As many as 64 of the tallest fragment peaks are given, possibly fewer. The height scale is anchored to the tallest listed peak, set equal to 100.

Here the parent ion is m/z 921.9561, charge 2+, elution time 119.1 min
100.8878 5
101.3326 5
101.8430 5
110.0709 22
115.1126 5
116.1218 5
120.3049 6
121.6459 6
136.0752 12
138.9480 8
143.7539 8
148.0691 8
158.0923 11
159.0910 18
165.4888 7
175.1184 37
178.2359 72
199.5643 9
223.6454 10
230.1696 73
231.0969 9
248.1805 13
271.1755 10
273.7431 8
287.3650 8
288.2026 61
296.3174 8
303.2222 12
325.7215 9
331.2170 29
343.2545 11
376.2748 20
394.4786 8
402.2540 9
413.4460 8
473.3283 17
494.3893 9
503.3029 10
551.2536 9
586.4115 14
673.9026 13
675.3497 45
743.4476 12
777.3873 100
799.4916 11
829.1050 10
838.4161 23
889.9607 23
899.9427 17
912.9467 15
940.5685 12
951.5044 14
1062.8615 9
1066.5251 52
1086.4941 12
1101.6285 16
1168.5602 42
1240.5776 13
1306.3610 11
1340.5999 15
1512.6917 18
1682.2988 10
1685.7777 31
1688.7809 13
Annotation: imm. Y = 136.0752, y1-NH3 = 158.0923, imm. W = 159.0910, y1 = 175.1184, whole tag = 230.1696, y2-NH3 = 271.1755, y2 = 288.2026, a1 = 303.2222, b1 = 331.2170, b2 = 402.2540, b3 = 503.3029, b5 = 675.3497, y6 = 777.3873, b6 = 838.4161, precursor-H2O++ = 912.9467, b7 = 951.5044, b8 = 1066.5251, y9 = 1168.5602, b10 = 1240.5776, y11 = 1340.5999, y13 = 1512.6917
Best candidate: [+229.1629]-TATGDYIDSSWELR
Conf.: almost certain
Monoisotopic mass: 1841.8998 Da; Mass error: -1.2 ppm; Explained intensity: 54%; Backbone bonds with an ion: 10 of 13; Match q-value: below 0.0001; Protein match: PH domain-containing protein (FERMT3, A0ABI8AMF2); Location: 6-19; Observed mass: 1841.898 Da; Residues the ladder does not order: G4-D5, W11-E12

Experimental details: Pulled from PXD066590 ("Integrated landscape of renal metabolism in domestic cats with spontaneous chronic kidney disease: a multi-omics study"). In terms of species, the sample is from Felis catus. The sample: material: kidney cortex. Protease: trypsin. The peptides were measured on Orbitrap Fusion Lumos.